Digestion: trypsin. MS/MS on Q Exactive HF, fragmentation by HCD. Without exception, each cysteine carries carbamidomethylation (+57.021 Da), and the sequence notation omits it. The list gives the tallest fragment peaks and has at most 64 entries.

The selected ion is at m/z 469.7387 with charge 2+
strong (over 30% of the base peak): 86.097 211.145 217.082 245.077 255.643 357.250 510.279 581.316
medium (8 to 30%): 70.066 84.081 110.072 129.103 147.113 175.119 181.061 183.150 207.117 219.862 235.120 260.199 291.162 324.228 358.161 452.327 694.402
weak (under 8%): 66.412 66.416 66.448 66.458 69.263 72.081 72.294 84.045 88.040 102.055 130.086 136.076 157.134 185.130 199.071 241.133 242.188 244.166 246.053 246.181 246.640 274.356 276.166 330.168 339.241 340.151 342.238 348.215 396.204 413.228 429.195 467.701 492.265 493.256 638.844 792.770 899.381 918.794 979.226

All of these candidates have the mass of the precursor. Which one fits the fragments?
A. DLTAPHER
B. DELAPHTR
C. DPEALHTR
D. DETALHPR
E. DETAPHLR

DELAPHTR, candidate B.

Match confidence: high, 99%
Ions assigned:
Imm-P	70.066
Imm-E-H2O	84.045
Imm-L/I	86.097
a1+	88.040
Imm-E	102.055
Imm-H	110.072
internal LA-CO	157.134
y1+	175.119
internal LA	185.130
a2+	217.082
internal PH	235.120
b2+	245.077
y4-H2O++	246.640
y4++	255.643
y2+	276.166
y5++	291.162
a3+	330.168
b3-H2O+	340.151
b3+	358.161
y3-NH3+	396.204
y3+	413.228
b4+	429.195
y4-H2O+	492.265
y4-NH3+	493.256
y4+	510.279
y5+	581.316
y6+	694.402